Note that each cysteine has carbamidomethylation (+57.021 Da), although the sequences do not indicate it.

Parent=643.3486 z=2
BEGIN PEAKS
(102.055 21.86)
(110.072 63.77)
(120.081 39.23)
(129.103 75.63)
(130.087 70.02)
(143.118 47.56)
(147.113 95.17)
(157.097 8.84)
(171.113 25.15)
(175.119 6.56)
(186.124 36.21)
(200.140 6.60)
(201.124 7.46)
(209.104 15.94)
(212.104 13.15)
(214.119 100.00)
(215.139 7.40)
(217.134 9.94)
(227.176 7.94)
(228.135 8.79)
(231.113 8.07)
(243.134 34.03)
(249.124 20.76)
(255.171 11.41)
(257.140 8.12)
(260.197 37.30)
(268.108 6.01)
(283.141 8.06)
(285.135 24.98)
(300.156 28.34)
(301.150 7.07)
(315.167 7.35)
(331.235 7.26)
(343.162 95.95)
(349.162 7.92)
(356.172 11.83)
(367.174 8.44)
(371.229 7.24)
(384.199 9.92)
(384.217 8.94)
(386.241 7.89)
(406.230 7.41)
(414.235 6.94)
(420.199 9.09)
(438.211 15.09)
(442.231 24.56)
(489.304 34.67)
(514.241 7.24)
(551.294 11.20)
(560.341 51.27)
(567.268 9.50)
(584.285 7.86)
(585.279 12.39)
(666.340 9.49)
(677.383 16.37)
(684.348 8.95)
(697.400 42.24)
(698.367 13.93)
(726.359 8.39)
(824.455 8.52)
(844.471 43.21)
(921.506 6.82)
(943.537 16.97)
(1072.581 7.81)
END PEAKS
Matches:
#1 (carb)-GLEVFHAGTALK, high, 99%
PTMs: carbamylation on the N-terminus | Elemental formula: C58H92N16O17 | Monoisotopic mass: 1284.6826 Da | Precursor mass error: +0.0 ppm | Explained intensity: 72% | Cleavages seen: 9 of 11 | Source protein: Trifunctional purine biosynthetic protein adenosine-3 (GART, P22102) | Species: Homo sapiens | Observed mass: 1284.683 Da | Stretches of unproven order: G1-L2, G8-T9
Peak assignments: imm. E (102.055), imm. H (110.072), imm. F (120.081), y1-H2O (129.103), y1-NH3 (130.087), y1 (147.113), a2 (186.124), internal-HA (209.104), b2 (214.119), internal-LE-CO (215.139), internal-LE (243.134), internal-FH-CO (257.140), y2 (260.197), internal-FH (285.135), internal-AGTA (301.150), a3 (315.167), y3 (331.235), b3 (343.162), internal-FHA (356.172), internal-HAGT (367.174), a4 (414.235), b4 (442.231), y5 (489.304), y6 (560.341), y7 (697.400), a6 (698.367), b6 (726.359), y8 (844.471), y9 (943.537), y10 (1072.581)

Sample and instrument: Organism of origin: Homo sapiens. Fragmentation was done with HCD.